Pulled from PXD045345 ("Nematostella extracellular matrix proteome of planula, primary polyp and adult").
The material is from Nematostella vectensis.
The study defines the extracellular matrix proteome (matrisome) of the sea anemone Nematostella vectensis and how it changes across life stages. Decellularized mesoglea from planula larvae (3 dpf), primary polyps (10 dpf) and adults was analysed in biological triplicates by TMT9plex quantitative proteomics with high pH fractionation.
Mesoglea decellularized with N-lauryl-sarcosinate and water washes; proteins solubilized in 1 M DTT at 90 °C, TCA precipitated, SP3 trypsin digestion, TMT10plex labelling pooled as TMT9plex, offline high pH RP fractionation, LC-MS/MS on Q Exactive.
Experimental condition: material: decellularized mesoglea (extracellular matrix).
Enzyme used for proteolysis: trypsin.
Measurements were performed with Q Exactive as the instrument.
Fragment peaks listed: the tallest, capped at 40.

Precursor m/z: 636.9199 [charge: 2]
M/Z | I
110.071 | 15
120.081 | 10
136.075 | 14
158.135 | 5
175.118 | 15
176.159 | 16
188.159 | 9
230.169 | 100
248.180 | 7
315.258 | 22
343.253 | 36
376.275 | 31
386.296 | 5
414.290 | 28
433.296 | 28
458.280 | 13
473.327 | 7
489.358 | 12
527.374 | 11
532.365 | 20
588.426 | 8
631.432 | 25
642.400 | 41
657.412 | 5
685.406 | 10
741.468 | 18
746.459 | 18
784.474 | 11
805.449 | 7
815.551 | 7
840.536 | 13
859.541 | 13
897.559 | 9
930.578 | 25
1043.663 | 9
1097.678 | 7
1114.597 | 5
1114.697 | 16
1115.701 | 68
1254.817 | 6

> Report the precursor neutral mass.
1271.825 Da [(m/z − 1.00728) × 2].

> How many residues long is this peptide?
Residues: 7.

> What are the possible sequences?
(+229.16)-LDNLVIK(+229.16)
Estimated probability: 98%
Also possible: none close

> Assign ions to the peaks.
230.169 -> intact tag, 315.258 -> a1, 343.253 -> b1, 376.275 -> y1, 458.280 -> b2, 489.358 -> y2, 588.426 -> y3, 657.412 -> a4, 685.406 -> b4, 784.474 -> b5, 815.551 -> y5, 897.559 -> b6, 930.578 -> y6

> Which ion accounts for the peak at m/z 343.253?
Ion: b1. m/z: 343.253. Corresponds to the first residue (L), charge 1+.

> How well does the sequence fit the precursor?
Theoretical m/z 636.9182; mass error +2.7 ppm.

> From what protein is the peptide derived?
Ig-like domain-containing protein (NEMVEDRAFT_v1g215547, A7SPS5), residues 208 to 214.

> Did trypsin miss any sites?
No site was missed.